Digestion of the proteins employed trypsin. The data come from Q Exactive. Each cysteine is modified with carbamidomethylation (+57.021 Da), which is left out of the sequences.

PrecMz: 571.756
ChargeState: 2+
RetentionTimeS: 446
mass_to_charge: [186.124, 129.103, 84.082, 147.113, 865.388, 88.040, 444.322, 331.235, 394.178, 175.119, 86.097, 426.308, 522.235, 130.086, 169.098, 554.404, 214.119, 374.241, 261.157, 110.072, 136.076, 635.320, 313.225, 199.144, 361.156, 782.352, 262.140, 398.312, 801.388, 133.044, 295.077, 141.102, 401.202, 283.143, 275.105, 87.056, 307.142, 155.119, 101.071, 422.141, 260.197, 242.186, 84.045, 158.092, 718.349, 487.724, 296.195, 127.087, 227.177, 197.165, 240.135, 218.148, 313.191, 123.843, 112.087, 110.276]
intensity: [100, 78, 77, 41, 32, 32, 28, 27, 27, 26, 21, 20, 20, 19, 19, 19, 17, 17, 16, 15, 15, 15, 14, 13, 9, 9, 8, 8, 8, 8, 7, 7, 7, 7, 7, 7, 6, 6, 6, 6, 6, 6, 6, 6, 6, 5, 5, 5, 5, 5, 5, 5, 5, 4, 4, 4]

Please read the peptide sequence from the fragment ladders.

The uncharged mass of the precursor at m/z 571.756 (2+) is 1141.497 Da.

y ions in order from the C-terminus, measured from water plus a proton (19.018):
y1 147.113: +128.095 = K
y2 307.142: +160.029 = C(+57.02)
y3 394.178: +87.036 = S
y4 522.235: +128.057 = Q
y5 635.320: +113.085 = L/I
y6 782.352: +147.032 = M(+15.99)
Difference between MH+ and the last y ion: 360.15 = an open gap

b series, reading in from the N-terminus, initial value a proton (1.007):
b2 214.119: +213.112 = a mass that would fit G + R, or N + V
b3 361.156: +147.037 = M(+15.99)

What the steps support is [213.112 Da]M[+15.9949]M[+15.9949]LQSCK; they leave the rest open. Each L may be isoleucine.

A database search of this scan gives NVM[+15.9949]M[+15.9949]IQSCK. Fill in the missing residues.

Gap 213.112 -> NV (213.111)
Calculated mass 1141.493 Da; observed 1141.497 Da.

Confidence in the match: high
Peak identities: Q-NH3 immonium 84.045; K-NH3 immonium 84.082; L/I immonium 86.097; a1 87.056; Q immonium 101.071; y1-H2O 129.103; y1-NH3 130.086; C(cam) immonium 133.044; y1 147.113; a2 186.124; b2 214.119; y2 307.142; b3 361.156; y3 394.178; y4 522.235; y5 635.320; y6 782.352; y7-CH4SO 865.388